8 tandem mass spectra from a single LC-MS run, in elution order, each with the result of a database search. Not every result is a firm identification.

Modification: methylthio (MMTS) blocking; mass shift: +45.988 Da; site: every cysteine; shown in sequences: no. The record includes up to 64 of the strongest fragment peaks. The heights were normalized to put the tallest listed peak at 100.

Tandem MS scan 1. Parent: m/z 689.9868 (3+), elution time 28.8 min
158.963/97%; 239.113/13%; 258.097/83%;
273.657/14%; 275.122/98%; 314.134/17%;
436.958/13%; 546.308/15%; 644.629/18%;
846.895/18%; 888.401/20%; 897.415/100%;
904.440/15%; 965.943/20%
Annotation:
y_4 546.308
y_4++ 273.657
y_15++ 846.895
y_16++ +T 897.415
y_17++ +H 965.943
b_2 +HH 275.122
b_8-H2O 888.401
internal HT 239.113
internal SEP 314.134
Candidate: HHTSELNSSTSEPDSQRR
Confidence: toss-up
Close rivals: nothing close

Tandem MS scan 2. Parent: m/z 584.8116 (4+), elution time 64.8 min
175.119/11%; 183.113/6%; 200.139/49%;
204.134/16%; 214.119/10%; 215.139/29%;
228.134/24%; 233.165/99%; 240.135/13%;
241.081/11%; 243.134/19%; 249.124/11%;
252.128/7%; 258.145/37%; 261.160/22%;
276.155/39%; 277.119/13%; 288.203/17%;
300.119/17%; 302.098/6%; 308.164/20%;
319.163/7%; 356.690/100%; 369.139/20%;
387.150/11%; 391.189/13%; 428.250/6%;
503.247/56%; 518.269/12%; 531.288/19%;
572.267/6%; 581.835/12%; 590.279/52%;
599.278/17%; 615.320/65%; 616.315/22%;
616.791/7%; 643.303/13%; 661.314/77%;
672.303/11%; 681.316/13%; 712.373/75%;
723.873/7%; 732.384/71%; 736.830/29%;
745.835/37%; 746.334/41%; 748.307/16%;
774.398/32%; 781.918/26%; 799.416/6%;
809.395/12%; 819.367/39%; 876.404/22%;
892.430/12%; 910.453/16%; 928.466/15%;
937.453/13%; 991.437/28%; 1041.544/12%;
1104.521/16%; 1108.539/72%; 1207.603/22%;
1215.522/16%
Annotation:
y_2 +GK 204.134
y_3 +D 319.163
y_5 +PS 503.247
y_5++ 252.128
y_6 +S 590.279
y_7 +A 661.314
y_8 +I 774.398
b_2 +NI 228.134
b_11++ 581.835
b_14++ +GED 732.384
b_15++ +V 781.918
y_6-H2O 572.267
y_7-H2O 643.303
b_14-NH3++ 723.873
a_2 200.139
internal PSD 300.119
internal GED 302.098
internal SPSD 387.150
Candidate: NIKPGTRPVAQGEDVIASPSDGK
Confidence: very likely
Close rivals: nothing close
Apparently also in the isolation window: LFEEQLDKNNEDEK (3+), giving b_2 261.160, y_2 276.155, y_6 748.307, y_7 876.404, y_8 991.437, y_9 1104.521

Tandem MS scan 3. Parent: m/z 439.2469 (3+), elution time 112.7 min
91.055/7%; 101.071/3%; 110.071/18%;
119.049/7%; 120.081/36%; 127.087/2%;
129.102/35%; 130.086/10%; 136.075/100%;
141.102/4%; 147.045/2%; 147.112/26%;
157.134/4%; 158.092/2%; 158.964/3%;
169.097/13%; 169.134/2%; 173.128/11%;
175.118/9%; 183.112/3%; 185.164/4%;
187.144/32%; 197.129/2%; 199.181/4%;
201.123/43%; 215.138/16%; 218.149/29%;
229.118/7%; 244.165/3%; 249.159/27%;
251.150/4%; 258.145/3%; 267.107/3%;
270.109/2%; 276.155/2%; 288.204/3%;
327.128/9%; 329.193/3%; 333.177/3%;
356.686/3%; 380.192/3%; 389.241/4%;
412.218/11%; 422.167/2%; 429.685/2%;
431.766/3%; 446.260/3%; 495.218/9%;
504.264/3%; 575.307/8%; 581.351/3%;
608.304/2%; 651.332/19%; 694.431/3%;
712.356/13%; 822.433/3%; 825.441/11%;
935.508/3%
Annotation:
y_1 +K 147.112
y_2 +A 218.149
y_3 +D 333.177
y_4 +I 446.260
y_5 +E 575.307
y_6 +H 712.356
y_6++ 356.686
y_7 +L 825.441
y_1-H2O 129.102
y_1-NH3 130.086
y_2-NH3 201.123
a_2 249.159
internal LT-CO 187.144
internal LT-H2O 197.129
internal LT 215.138
internal ID 229.118
internal LH 251.150
internal HE 267.107
internal LHE 380.192
internal HEID 495.218
immonium H 110.071
immonium Y 136.075
Candidate: YLTLLHEIDAK
Confidence: near certain
Close rivals: nothing close

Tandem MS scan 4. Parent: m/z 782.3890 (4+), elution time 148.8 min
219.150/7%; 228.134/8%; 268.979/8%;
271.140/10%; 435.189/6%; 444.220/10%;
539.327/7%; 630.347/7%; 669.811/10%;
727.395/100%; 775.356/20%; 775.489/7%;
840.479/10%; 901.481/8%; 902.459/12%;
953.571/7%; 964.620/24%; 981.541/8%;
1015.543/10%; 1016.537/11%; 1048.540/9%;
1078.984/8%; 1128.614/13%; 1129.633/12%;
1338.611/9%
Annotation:
y_6 630.347
y_7 +P 727.395
y_8 +I 840.479
y_9 +L 953.571
b_11 1338.611
b_11++ 669.811
b_13++ +PN 775.356
b_18-NH3++ 1078.984
Candidate: TNERDEIHTELPNFQDSFLIPPGVETK
Confidence: toss-up
Close rivals: nothing close

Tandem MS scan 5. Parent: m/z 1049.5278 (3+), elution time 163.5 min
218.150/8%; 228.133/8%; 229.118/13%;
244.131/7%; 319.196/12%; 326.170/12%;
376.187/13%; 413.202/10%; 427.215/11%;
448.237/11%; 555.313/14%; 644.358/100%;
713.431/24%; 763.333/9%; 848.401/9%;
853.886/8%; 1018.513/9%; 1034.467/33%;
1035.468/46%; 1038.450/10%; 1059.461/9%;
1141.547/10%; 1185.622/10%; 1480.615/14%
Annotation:
y_2 +KA 218.150
y_3 +T 319.196
y_4 +E 448.237
y_6 +PV 644.358
b_2 +EV 229.118
b_3 +F 376.187
b_14 1480.615
b_10-NH3 1059.461
internal QV 228.133
internal PVE 326.170
internal PVET 427.215
internal PVETK 555.313
Candidate: EVFVSDGENVDSSDLLVLLEDQVPVETKA
Confidence: very likely
Close rivals: nothing close

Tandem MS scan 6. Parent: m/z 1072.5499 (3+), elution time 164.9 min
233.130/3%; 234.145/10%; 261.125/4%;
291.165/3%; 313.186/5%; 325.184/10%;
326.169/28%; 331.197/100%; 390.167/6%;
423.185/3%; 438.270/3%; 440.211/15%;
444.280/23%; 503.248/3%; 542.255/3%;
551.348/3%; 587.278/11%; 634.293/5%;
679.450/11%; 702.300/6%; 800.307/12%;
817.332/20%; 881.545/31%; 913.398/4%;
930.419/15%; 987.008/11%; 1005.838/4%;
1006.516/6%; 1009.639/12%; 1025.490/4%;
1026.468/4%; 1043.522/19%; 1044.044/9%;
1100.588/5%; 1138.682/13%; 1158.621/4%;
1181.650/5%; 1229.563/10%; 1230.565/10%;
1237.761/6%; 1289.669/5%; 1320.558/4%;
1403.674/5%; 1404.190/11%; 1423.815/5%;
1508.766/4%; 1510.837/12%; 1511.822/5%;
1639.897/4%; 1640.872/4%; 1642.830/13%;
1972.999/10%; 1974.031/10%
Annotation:
y_2 +SK 234.145
y_3 +P 331.197
y_4 +L 444.280
y_8 881.545
y_9 +K 1009.639
y_10 +E 1138.682
y_11 +V 1237.761
y_13 +GE 1423.815
y_14 +S 1510.837
y_15 +E 1639.897
y_18 +GEF 1972.999
y_18++ 987.008
y_27+++ 1005.838
y_3-H2O 313.186
internal PID 326.169
internal PNIL 438.270
internal PIDN 440.211
internal PIDNF 587.278
Candidate: SIPIDNFDDILGEFESGEVEKPNILLPSK
Confidence: very likely
Close rivals: nothing close

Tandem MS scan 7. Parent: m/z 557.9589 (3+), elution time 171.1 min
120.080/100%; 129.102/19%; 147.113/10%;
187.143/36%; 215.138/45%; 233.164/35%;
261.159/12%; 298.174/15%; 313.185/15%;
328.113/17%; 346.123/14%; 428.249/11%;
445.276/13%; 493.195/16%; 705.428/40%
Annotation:
y_1 +K 147.113
y_4 +QAV 445.276
y_6 +FI 705.428
b_3 +DTE 346.123
b_4 +F 493.195
y_1-H2O 129.102
y_4-NH3 428.249
b_3-H2O 328.113
internal FL-CO 233.164
internal FL 261.159
internal IQA 313.185
immonium F 120.080
Candidate: DTEFLFDVFIQAVK
Confidence: very likely
Close rivals: nothing close

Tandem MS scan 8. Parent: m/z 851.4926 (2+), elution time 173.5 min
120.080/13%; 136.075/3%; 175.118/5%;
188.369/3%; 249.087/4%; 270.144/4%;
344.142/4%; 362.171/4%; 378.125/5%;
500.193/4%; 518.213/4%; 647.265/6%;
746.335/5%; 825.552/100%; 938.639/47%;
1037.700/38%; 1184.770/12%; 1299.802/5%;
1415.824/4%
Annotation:
y_1 +R 175.118
y_7 825.552
y_8 +I 938.639
y_9 +V 1037.700
y_10 +F 1184.770
y_11 +D 1299.802
b_5 518.213
b_3-H2O 270.144
b_5-H2O 500.193
b_6-H2O 647.265
b_7-H2O 746.335
internal LDD 344.142
internal DFV 362.171
internal DDF 378.125
immonium F 120.080
Candidate: SSLDDFVIPLTILLR
Confidence: very likely
Close rivals: nothing close

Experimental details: Source species: Saccharomyces cerevisiae. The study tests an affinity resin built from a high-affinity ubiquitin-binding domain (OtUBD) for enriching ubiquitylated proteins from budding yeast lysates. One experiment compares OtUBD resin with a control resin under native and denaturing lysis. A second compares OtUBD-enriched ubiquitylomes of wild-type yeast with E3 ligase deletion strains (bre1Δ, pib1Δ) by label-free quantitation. Sample details: material: whole cell lysate, affinity pulldown eluate; medium: YPD; time: mid-exponential phase. The proteins had been digested by trypsin. Instrument for these spectra: Q Exactive.